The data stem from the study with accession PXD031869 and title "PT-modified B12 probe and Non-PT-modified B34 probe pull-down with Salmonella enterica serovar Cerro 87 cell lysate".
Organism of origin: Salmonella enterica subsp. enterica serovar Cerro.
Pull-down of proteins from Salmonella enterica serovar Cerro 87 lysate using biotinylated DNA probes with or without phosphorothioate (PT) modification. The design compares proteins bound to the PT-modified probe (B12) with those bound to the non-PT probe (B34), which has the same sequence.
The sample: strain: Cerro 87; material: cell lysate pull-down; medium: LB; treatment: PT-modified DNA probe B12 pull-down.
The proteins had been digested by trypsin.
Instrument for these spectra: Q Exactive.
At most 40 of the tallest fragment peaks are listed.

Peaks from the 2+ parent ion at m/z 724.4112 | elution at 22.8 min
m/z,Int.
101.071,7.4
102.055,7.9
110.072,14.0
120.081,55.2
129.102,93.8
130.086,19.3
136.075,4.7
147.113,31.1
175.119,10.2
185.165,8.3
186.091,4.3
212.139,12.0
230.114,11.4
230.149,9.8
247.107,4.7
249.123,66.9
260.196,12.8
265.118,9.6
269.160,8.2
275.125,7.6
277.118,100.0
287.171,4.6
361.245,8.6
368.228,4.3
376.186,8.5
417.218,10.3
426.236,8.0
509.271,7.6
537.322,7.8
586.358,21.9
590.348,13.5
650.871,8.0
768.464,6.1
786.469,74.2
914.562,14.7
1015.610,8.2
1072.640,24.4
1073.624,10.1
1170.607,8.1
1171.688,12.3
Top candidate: FEVGTKPVTQTLK (very strong, 99%)
Modified residues: none; Molecular formula: C66H110N16O20; Calculated monoisotopic mass: 1446.8082 Da; Precursor mass error: -0.3 ppm; Matched intensity: 86%
Marked peaks:
277.118 → b2
129.102 → y1-H2O
786.469 → y7
249.123 → a2
120.081 → immonium F
147.113 → y1
1072.640 → y10
586.358 → y11^2+
130.086 → y1-NH3
914.562 → y8
590.348 → y5
260.196 → y2
1171.688 → y11
212.139 → internal-TK-H2O
230.114 → internal-TQ
230.149 → internal-TK
361.245 → y3
376.186 → b3
269.160 → internal-GTK-H2O
1015.610 → y9
1170.607 → b11-H2O
650.871 → y12^2+
426.236 → internal-PVTQ
102.055 → immonium E
101.071 → immonium Q
768.464 → y7-H2O
287.171 → internal-GTK